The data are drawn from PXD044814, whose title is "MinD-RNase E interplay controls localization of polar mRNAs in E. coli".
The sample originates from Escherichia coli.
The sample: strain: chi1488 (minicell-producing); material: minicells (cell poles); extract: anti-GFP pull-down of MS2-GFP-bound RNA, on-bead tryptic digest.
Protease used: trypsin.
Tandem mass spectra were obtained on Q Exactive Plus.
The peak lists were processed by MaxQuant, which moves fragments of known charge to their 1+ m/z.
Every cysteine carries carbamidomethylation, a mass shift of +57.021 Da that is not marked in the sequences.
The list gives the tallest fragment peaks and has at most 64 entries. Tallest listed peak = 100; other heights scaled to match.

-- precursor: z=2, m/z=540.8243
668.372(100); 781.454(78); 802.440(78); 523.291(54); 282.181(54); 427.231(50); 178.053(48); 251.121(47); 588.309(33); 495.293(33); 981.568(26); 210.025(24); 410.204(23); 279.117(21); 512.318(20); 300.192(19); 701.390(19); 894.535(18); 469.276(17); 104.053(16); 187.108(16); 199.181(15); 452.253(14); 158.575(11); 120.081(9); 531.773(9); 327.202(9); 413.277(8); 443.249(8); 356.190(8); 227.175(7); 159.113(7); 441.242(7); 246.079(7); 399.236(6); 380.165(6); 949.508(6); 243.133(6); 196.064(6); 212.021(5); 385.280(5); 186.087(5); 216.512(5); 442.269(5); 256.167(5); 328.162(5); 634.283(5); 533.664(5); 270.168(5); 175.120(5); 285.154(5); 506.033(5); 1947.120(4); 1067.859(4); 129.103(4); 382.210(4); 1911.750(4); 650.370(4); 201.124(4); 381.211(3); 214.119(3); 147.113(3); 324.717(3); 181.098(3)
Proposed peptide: VSLIEPGPIR
Estimated probability: 99%
Next best: none close
PTMs: none | Calculated monoisotopic mass: 1079.6339 Da | Mass error: +0.1 ppm | Intensity explained: 34% | Bond coverage: 7 of 9 | Observed mass: 1079.634 Da
Peak assignments: y6 at 668.37, y7 at 781.45, b3-H2O at 282.18, y9 at 981.57, b3 at 300.19, y8 at 894.54, b2 at 187.11, b4 at 413.28, int(SLIE) at 443.25, a2 at 159.11, a4 at 385.28, y4 at 442.27, y5++ at 270.17, y1 at 175.12, y6-H2O at 650.37